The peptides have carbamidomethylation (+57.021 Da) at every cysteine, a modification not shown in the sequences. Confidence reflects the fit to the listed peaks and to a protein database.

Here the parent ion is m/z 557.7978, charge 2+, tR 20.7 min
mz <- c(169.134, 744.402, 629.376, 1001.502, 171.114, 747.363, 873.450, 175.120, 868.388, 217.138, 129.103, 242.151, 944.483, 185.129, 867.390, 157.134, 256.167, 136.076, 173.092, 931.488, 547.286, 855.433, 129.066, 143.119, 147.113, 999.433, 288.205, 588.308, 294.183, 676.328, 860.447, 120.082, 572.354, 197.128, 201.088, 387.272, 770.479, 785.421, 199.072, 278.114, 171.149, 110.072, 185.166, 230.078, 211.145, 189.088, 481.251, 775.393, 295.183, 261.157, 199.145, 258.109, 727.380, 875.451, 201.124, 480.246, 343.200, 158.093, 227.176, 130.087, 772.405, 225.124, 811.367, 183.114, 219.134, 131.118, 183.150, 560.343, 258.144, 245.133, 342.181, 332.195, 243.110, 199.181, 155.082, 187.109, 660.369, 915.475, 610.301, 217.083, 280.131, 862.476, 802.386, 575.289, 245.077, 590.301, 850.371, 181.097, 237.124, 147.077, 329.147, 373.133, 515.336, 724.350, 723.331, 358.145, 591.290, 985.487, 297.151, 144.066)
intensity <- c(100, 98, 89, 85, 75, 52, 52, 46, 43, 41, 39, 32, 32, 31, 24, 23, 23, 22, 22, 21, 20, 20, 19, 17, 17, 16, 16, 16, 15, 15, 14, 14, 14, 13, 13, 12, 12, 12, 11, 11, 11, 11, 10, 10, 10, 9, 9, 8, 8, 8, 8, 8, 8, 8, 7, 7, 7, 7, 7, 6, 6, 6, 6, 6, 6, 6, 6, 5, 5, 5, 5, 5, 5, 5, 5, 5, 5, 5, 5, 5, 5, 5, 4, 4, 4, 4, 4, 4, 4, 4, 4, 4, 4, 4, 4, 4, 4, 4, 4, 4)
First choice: LGAEDGGQVLR - very strong
Modifications: none | Molecular formula: C46H79N15O17 | Precursor mass error: +2.9 ppm | Intensity explained: 40% | Bond coverage: 10 of 10 | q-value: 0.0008 | Organism: Bos taurus | Peptide ends: one end was not made by the enzyme
Explained peaks: 744.402 y7, 629.376 y6, 1001.502 y10, 171.114 b2, 873.450 y8, 175.120 y1, 242.151 b3, 944.483 y9, 855.433 y8-H2O, 143.119 a2, 288.205 y2, 572.354 y5, 387.272 y3, 230.078 internal DGG, 258.109 internal GAE, 727.380 y7-NH3, 158.093 y1-NH3, 342.181 internal GGQV, 243.110 internal GGQ, 515.336 y4

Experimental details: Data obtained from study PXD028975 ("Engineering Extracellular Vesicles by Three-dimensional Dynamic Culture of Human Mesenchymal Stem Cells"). The sample originates from Homo sapiens. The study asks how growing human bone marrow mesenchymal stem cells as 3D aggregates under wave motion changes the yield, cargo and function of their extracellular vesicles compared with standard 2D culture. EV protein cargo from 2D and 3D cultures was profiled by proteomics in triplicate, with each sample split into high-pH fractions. The sample was digested using trypsin. Instrument for these spectra: Q Exactive HF.